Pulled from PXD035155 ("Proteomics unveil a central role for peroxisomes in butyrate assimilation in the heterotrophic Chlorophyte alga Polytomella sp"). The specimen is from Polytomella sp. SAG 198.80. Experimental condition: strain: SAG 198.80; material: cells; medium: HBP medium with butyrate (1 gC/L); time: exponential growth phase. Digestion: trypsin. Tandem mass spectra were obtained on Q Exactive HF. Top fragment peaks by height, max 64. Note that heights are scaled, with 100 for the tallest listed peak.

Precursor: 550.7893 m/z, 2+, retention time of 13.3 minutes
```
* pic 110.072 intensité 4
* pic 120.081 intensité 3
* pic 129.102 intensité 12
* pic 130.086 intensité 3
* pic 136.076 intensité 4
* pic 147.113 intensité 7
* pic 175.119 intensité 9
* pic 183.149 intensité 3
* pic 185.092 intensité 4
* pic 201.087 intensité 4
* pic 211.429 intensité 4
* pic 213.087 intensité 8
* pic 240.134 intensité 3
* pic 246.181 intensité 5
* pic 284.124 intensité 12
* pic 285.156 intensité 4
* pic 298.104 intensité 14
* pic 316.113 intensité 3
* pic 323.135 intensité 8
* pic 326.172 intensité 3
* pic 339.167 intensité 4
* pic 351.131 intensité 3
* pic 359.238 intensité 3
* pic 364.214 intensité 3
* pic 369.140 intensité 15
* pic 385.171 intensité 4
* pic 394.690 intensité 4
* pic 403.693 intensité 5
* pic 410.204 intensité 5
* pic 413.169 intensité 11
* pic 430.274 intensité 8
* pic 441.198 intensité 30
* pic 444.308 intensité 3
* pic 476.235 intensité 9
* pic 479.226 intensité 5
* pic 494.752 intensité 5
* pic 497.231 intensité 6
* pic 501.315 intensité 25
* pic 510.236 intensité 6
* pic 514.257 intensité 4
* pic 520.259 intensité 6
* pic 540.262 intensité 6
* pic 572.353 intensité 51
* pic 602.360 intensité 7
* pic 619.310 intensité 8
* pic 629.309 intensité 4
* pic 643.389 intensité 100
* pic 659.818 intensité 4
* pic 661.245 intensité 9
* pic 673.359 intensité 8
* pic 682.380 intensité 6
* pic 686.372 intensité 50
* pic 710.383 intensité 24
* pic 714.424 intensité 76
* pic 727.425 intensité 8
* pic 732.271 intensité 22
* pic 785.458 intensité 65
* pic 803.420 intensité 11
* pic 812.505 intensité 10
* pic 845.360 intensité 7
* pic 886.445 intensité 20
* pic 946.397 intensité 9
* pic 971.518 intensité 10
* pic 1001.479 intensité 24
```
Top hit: EGEAAAAAAIAR
Confidence in the match: high, 99%
Other candidates: none in contention
PTMs: none
Precursor error: +1.7 ppm
Share of listed intensity explained: 47%
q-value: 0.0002
Protein match: 26S proteasome non-ATPase regulatory subunit 4 homolog (PPAR00522_LOCUS6014, A0A7S0UUQ9)
Residues: 236-247
Residues the ladder does not order: G2-E3, I10-A11
Peak identities: [(175.119, "y1"), (201.087, "int. EA"), (285.156, "int. AAAA"), (298.104, "b3-18"), (316.113, "b3"), (359.238, "y3"), (369.140, "b4-18"), (430.274, "y4"), (501.315, "y5"), (572.353, "y6"), (643.389, "y7"), (714.424, "y8"), (785.458, "y9"), (971.518, "y11")]